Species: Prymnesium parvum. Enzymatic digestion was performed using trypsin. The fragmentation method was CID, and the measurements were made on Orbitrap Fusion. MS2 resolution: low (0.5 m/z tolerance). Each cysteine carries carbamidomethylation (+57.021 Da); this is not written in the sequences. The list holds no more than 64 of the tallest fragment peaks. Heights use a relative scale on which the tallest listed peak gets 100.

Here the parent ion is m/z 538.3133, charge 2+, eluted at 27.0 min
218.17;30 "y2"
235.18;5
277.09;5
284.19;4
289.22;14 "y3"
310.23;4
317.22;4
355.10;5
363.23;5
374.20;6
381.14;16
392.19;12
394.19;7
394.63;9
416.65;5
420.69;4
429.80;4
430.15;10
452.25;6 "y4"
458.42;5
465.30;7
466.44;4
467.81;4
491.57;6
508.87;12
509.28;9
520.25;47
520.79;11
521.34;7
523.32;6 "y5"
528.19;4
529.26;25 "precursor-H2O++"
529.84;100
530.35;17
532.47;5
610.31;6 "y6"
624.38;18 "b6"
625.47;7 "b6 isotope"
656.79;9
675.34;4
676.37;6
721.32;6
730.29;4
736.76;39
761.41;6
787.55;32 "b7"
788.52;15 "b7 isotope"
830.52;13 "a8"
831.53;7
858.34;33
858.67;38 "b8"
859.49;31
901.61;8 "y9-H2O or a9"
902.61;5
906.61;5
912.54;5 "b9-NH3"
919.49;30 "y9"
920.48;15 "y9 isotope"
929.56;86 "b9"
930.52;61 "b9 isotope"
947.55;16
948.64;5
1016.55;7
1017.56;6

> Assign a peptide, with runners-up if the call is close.
  RPIVSAYAAK (confidence 99%)

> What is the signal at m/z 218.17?
Peak m/z 218.17 -> y2: the last 2 residues (AK), charge 1+.

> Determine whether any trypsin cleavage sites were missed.
It has none.

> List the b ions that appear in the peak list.
b6, b7, b8 and b9.